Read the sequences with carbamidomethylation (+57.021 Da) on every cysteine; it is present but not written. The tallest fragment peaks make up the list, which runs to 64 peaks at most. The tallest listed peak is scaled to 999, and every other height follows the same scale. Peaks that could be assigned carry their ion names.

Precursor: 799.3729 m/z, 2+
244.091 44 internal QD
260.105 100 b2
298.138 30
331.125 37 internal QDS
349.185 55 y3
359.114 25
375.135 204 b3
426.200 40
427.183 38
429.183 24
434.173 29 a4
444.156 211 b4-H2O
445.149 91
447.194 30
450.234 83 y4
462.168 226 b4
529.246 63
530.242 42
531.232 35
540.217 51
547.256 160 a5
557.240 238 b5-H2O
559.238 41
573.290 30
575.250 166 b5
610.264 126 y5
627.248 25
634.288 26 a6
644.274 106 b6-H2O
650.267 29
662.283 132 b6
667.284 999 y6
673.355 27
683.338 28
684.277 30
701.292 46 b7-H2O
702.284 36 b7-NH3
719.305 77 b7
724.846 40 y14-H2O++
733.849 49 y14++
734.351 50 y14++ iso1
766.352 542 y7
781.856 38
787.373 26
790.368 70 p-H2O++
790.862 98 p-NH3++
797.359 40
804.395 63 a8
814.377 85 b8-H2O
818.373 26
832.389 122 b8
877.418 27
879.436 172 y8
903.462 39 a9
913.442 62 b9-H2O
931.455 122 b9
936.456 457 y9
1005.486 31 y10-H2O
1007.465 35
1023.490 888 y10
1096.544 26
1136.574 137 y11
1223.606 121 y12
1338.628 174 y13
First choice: MQDSISGLVGCTSSR
Confidence: secure, 99%
PTMs: only the fixed ones
Calculated monoisotopic mass: 1596.7236 Da
Matched intensity: 88%
Backbone bonds with an ion: 12 of 14
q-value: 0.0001
Residues whose order the peaks leave open: S13-R15

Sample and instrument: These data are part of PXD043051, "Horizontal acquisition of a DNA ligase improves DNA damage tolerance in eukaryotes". The specimen is from Adineta vaga. Conditions of this sample: material: whole animal soluble protein extract. Proteolysis: trypsin. Instrument for these spectra: timsTOF Pro.